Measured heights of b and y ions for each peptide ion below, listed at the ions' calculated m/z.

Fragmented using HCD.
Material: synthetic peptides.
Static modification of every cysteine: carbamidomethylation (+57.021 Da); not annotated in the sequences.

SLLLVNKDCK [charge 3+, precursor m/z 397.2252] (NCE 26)
147.113 6 y(1)
201.123 38 b(2)
275.636 1 y(4)^2+
307.143 56 y(2)
314.207 5 b(3)
332.658 7 y(5)^2+
382.192 35 y(6)^2+
422.170 14 y(3)
427.292 1 b(4)
438.734 60 y(7)^2+
495.276 100 y(8)^2+
550.265 11 y(4)
551.818 7 y(9)^2+
664.308 45 y(5)
763.377 69 y(6)
876.461 14 y(7)
989.545 1 y(8)

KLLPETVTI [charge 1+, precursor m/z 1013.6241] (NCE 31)
233.150 11 y(2)
242.186 2 b(2)
332.218 2 y(3)
355.270 24 b(3)
433.266 5 y(4)
452.323 4 b(4)
581.366 18 b(5)
659.361 100 y(6)
682.413 21 b(6)
772.445 19 y(7)
781.482 66 b(7)
882.529 23 b(8)

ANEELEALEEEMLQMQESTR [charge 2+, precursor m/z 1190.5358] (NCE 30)
175.119 19 y(1)
186.087 23 b(2)
315.130 20 b(3)
363.199 25 y(3)
444.173 44 b(4)
492.241 45 y(4)
620.300 47 y(5)
686.299 22 b(6)
751.340 100 y(6)
757.336 20 b(7)
879.399 99 y(7)
992.483 69 y(8)
1123.523 63 y(9)
1252.566 53 y(10)
1381.609 58 y(11)
1510.651 81 y(12)
1623.735 26 y(13)

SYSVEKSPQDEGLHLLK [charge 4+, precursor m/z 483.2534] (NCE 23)
147.113 3 y(1)
251.103 22 b(2)
255.674 1 y(4)^2+
260.197 2 y(2)
312.216 1 y(5)^2+
338.135 4 b(3)
340.726 2 y(6)^2+
373.281 2 y(3)
383.880 3 y(10)^3+
391.190 1 b(7)^2+
405.248 3 y(7)^2+
412.891 1 y(11)^3+
455.589 2 y(12)^3+
462.761 2 y(8)^2+
498.603 7 y(13)^3+
510.340 2 y(4)
526.790 1 y(9)^2+
531.626 15 y(14)^3+
560.637 100 y(15)^3+
575.317 5 y(10)^2+
614.991 3 y(16)^3+
618.833 5 y(11)^2+
680.445 5 y(6)
682.880 7 y(12)^2+
747.402 31 y(13)^2+
781.373 1 b(7)
796.936 2 y(14)^2+
809.488 2 y(7)
924.515 4 y(8)
1149.626 1 y(10)

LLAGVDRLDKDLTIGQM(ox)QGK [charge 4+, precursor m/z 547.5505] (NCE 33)
147.113 26 y(1)
204.134 9 y(2)
227.175 42 b(2)
298.213 5 b(3)
332.193 8 y(3)
479.228 10 y(4)
540.291 3 y(14)^3+
598.835 8 b(11)^2+
607.287 9 y(5)
630.663 10 y(17)^3+
654.342 100 y(18)^3+
664.308 72 y(6)
692.037 23 y(19)^3+
777.392 30 y(7)
878.440 24 y(8)
945.491 8 y(17)^2+
981.010 5 y(18)^2+

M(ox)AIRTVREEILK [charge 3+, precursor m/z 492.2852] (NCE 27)
147.113 29 y(1)
219.080 1 b(2)
260.197 6 y(2)
373.281 3 y(3)
422.745 2 b(7)^2+
487.266 11 b(8)^2+
488.265 1 b(4)
494.295 1 y(8)^2+
502.324 1 y(4)
551.787 30 b(9)^2+
608.329 57 b(10)^2+
628.888 1 y(10)^2+
631.366 1 y(5)
664.406 1 y(11)^2+
664.871 100 b(11)^2+

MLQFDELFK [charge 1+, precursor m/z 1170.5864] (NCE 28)
294.181 17 y(2)
373.190 47 b(3)
407.265 41 y(3)
536.308 73 y(4)
635.286 24 b(5)
651.335 40 y(5)
764.328 100 b(6)
798.403 68 y(6)
877.412 72 b(7)
926.462 33 y(7)
1024.481 26 b(8)

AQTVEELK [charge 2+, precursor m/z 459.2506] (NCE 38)
147.113 100 y(1)
200.103 39 b(2)
260.197 50 y(2)
389.239 21 y(3)
518.282 28 y(4)
617.350 11 y(5)
658.304 11 b(6)
718.398 38 y(6)

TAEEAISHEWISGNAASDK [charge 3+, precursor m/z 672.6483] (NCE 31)
147.113 51 y(1)
173.092 85 b(2)
262.140 8 y(2)
302.135 24 b(3)
349.172 18 y(3)
420.209 12 y(4)
491.246 15 y(5)
502.214 7 b(5)
605.289 16 y(6)
657.807 16 y(12)^2+
662.310 24 y(7)
701.323 30 y(13)^2+
749.342 100 y(8)
757.865 16 y(14)^2+
793.384 41 y(15)^2+
857.905 46 y(16)^2+
862.427 35 y(9)
922.427 86 y(17)^2+
957.945 20 y(18)^2+
968.432 19 b(9)
1048.506 31 y(10)
1154.511 20 b(10)
1177.548 18 y(11)

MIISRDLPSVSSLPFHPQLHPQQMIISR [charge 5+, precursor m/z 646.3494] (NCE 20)
175.119 2 y(1)
245.132 69 b(2)
358.216 6 b(3)
358.692 8 b(6)^2+
415.234 19 b(7)^2+
463.760 10 b(8)^2+
486.768 27 y(8)^2+
507.276 9 b(9)^2+
555.298 5 y(9)^2+
556.810 4 b(10)^2+
594.319 4 b(16)^3+
600.326 9 b(11)^2+
610.326 28 y(15)^3+
619.360 5 y(5)
648.021 13 y(16)^3+
677.031 35 y(17)^3+
706.042 100 y(18)^3+
707.050 45 b(19)^3+
716.376 13 b(6)
724.396 13 y(12)^2+
739.065 23 y(19)^3+
752.737 6 b(20)^3+
768.076 40 y(20)^3+
792.925 7 y(13)^2+
800.427 51 y(21)^3+
829.460 56 b(7)
914.986 37 y(15)^2+
1013.545 7 b(9)
1112.613 3 b(10)

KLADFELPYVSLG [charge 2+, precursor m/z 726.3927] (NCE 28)
189.123 36 y(2)
242.186 1 b(2)
276.155 22 y(3)
313.223 2 b(3)
352.684 1 b(6)^2+
375.224 5 y(4)
409.226 5 b(7)^2+
428.250 7 b(4)
457.753 34 b(8)^2+
538.287 1 y(5)
539.284 8 b(9)^2+
575.319 9 b(5)
588.819 6 b(10)^2+
632.335 11 b(11)^2+
635.340 15 y(6)
688.877 1 b(12)^2+
704.361 15 b(6)
748.424 2 y(7)
817.445 100 b(7)
914.498 4 b(8)
1077.562 50 b(9)
1176.630 29 b(10)
1263.662 20 b(11)

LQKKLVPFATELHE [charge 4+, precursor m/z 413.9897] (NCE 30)
148.060 55 y(1)
242.150 35 b(2)
285.119 100 y(2)
314.650 15 y(5)^2+
355.750 52 b(6)^2+
398.203 51 y(3)
404.276 21 b(7)^2+
477.810 30 b(8)^2+
498.340 6 b(4)
513.329 8 b(9)^2+
527.246 36 y(4)
611.424 6 b(5)
628.294 55 y(5)
699.331 12 y(6)
710.492 13 b(6)